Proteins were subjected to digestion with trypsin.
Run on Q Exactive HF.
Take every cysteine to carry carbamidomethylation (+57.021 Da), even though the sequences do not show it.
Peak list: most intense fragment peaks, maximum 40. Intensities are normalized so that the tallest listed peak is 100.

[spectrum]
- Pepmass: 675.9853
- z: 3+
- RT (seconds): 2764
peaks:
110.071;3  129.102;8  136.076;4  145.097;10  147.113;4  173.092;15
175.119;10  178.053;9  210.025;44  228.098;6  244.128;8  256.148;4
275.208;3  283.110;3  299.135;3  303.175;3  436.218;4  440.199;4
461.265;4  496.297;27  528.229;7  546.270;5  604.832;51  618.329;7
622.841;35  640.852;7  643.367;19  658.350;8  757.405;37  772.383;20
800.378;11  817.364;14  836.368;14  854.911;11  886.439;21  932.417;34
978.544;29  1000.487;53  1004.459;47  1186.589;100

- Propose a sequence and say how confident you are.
  ATM(ox)YNDKSVNENFHIAR (prob. 99%)

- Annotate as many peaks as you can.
  - 110.07: immonium H
- 136.08: immonium Y
- 145.10: a2
- 173.09: b2
- 175.12: y1
- 244.13: DK internal
- 496.30: y4
- 643.37: y5
- 757.41: y6
- 772.38: y13++
- 886.44: y7
- 1000.49: y8
- 1186.59: y10